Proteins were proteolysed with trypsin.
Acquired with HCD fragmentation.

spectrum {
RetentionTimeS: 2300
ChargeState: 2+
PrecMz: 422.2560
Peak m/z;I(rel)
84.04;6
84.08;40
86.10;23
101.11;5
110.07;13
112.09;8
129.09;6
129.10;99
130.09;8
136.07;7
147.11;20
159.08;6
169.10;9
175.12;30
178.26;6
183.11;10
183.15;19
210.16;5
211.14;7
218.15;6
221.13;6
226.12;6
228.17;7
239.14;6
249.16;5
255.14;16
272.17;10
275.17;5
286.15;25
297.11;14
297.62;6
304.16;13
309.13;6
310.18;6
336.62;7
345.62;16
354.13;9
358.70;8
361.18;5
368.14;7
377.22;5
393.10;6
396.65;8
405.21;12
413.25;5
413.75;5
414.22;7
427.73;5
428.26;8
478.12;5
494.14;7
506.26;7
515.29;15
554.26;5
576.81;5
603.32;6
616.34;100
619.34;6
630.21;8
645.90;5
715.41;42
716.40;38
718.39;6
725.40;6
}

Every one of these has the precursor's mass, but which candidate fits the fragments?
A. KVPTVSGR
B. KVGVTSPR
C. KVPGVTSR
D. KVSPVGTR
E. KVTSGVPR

Choice E (KVTSGVPR). Matched b and y ions per candidate: 4 for A, 5 for B, 4 for C, 4 for D and 7 for E.

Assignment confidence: high
Annotated peaks: y1 175.12; y2 272.17; y4 428.26; y5 515.29; y6 616.34; y7 715.41; b2 228.17; y2-NH3 255.14; b2-H2O 210.16; b2-NH3 211.14; a1 101.11; imm. K-NH3 84.08; imm. R-NH3 112.09